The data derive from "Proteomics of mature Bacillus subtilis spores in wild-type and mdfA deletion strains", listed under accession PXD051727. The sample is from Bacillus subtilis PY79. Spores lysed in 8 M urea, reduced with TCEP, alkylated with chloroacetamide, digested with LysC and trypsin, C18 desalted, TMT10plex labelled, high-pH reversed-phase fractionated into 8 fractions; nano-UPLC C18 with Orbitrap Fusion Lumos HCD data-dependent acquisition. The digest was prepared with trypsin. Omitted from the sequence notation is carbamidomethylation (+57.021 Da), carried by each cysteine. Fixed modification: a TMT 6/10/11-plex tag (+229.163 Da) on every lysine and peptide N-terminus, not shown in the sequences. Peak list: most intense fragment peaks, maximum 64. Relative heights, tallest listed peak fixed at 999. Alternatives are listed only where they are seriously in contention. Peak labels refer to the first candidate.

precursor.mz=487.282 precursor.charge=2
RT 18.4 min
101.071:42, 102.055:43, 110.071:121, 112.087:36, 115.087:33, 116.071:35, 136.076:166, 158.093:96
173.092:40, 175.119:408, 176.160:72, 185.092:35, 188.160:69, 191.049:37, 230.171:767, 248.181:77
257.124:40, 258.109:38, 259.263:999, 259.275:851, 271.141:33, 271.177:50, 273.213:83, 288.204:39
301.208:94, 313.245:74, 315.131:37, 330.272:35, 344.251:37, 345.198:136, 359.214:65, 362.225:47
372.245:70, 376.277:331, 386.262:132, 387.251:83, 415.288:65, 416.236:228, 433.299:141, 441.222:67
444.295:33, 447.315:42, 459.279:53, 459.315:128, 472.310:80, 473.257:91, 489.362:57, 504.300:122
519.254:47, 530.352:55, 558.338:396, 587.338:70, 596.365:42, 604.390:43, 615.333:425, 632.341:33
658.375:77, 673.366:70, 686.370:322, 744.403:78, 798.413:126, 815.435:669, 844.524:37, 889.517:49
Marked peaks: cleaved tag (230.171), b4+ (615.333), y1+ (175.119), y5+ (558.338), b5+ (686.370), b2+ (416.236), y1-NH3+ (158.093), b1+ (301.208), a1+ (273.213), a5+ (658.375), a4+ (587.338), y6+ (673.366), a3+ (459.279), y2-NH3+ (271.177), imm(Q) (101.071), y2+ (288.204), DAQ internal (315.131), imm(R-NH3) (112.087), AQA internal (271.141)
Candidate peptides: {"ADAQALR": "95%"}
Modified residues: only the fixed ones; Explained intensity: 37%; Bond coverage: 5 of 6; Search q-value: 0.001; From protein: Putative PTS system EIIBC component YbbF (ybbF, Q797S1); Residues: 44-50; Taxon: Bacillus subtilis; Stretches of unproven order: A3-Q4